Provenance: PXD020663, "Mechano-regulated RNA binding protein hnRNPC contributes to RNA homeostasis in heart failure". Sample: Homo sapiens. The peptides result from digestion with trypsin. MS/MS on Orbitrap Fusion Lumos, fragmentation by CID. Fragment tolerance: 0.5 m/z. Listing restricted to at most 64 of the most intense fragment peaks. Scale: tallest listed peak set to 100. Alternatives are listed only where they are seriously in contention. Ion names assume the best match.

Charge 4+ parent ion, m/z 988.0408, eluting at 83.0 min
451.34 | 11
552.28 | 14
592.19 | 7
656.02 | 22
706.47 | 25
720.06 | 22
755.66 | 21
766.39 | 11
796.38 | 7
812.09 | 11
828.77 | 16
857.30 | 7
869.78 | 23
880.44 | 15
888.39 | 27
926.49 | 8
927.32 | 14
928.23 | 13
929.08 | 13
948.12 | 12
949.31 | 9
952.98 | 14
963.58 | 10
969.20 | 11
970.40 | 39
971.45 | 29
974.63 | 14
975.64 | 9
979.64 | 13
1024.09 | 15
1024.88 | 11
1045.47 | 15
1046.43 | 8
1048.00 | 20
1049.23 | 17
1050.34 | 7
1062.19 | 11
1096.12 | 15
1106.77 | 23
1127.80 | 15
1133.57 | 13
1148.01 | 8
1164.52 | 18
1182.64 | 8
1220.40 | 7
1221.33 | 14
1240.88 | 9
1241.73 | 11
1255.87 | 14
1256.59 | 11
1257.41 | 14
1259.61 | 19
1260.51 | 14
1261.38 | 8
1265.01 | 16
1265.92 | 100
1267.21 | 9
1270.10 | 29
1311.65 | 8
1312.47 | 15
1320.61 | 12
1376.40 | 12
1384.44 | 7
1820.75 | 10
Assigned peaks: y1 at 451.34, y2 at 552.28, b7^2 at 592.19, b8^2 or b14^3 at 656.02, y7^2 at 706.47, b9^2 at 720.06, b10^2 at 755.66, y4 at 766.39, b11^2 at 812.09, y9^2 at 828.77, b12^2 at 869.78, y5 at 880.44, b13^2 at 927.32, y20^3 at 969.20, b5 at 974.63, b5 M+1 at 975.64, y6 at 979.64, b21^3 at 1024.09, b6 at 1045.47, b6 M+1 at 1046.43, b15^2 at 1048.00, b22^3 at 1062.19, y14^2 at 1106.77, b17^2 at 1148.01, y15^2 or b7-H2O at 1164.52, b7 at 1182.64, y16^2 at 1220.40, y17^2 at 1256.59, b19^2 at 1270.10, y18^2 at 1320.61, y19^2 at 1384.44
Putative IDs:
1. [TMTpro]-K[Succinyl]ALQEAHQQALDDLQAEEDK[TMTpro]VNTLTK[TMTpro]	highly likely
Molecular formula: C152[13C]21H285N39[15N]6O58
Calculated mass: 3948.1262 Da
Precursor mass error: +2.0 ppm
Matched intensity: 46%
Bond coverage: 17 of 25
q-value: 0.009
Protein match: Myosin-7 (MYH7, P12883)
Taxon: Homo sapiens
Measured neutral mass: 3948.134 Da
Order not fixed by the main ion series: K1-E5, L14-Q15, A16-E17, E18-D19, T23-L24